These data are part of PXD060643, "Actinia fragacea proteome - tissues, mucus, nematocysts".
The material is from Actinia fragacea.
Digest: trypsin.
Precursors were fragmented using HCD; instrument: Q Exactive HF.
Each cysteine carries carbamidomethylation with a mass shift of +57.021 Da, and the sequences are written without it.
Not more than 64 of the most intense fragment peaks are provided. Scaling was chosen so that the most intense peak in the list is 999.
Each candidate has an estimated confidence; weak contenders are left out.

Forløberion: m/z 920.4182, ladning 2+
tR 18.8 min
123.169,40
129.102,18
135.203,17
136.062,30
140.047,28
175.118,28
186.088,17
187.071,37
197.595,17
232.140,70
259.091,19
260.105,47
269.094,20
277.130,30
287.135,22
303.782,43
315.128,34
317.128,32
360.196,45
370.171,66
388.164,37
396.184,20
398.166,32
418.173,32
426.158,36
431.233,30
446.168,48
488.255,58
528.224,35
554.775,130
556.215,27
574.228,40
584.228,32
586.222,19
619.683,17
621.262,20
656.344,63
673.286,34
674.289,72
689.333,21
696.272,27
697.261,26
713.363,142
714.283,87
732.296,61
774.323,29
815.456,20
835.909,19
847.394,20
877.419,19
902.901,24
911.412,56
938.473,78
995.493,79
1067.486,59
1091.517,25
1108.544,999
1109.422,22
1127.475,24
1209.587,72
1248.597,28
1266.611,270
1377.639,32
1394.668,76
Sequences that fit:
* GEAGMQGTP[Oxidation]GPQGPAGAQGR [0.99]
Modified residues: oxidation on P9
Calculated mass: 1838.8330 Da
Matched intensity: 76%
Observed mass: 1838.822 Da
Stretches of unproven order: G1-E2, A3-G4, P11-Q12, P14-A15
Peaks accounted for:
175.118 → y1
232.140 → y2
360.196 → y3
431.233 → y4
488.255 → y5
656.344 → y7
713.363 → y8
938.473 → y10
995.493 → y11
1108.544 → y12
554.775 → y12(2+)
1209.587 → y13
1266.611 → y14
1394.668 → y15
187.071 → b2
315.128 → b4
446.168 → b5
574.228 → b6
732.296 → b8
1127.475 → b12
1091.517 → y12-17
1248.597 → y14-18
1377.639 → y15-17
689.333 → y15-17(2+)
556.215 → b6-18
714.283 → b8-18
287.135 → a4
418.173 → a5
911.412 → precursor-18(2+)
186.088 → internal QG
260.105 → internal MQ
317.128 → internal GMQ
388.164 → internal AGMQ
396.184 → internal P[Oxidation]GPQ